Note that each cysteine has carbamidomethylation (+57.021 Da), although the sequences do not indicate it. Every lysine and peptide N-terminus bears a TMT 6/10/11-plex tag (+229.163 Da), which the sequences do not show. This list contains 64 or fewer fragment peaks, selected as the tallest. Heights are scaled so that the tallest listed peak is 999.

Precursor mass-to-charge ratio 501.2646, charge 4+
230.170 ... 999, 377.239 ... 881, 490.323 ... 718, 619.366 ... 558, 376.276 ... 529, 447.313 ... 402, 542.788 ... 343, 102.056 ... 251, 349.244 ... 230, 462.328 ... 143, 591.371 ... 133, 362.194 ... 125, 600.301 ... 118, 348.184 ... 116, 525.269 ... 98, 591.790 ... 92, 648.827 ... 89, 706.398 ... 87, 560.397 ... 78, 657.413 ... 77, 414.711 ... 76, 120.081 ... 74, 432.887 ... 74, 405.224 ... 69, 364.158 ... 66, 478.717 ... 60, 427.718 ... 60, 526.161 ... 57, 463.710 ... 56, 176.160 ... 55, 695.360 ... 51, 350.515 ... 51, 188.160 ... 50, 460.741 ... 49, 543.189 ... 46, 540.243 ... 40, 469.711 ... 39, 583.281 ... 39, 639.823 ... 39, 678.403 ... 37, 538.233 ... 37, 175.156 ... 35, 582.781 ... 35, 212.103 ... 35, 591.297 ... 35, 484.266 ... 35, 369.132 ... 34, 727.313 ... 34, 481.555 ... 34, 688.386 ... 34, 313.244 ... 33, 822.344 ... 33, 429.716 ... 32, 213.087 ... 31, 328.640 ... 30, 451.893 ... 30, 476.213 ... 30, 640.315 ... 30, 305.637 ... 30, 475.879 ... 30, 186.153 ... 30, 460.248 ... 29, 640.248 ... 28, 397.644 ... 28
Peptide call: unknown

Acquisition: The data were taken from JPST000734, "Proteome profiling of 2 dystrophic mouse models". Taxon: Mus musculus. The sample: strain: C57BL/6 background; material: tibialis anterior muscle; health: mixed: healthy and Duchenne muscular dystrophy models; time: 16 weeks of age; multiplexed genotypes: wild type, mdx, mdx52 (3 mice each); fraction: IEF fraction 38. The enzyme used for digestion was trypsin. The spectra come from Q Exactive, and fragmentation was by HCD.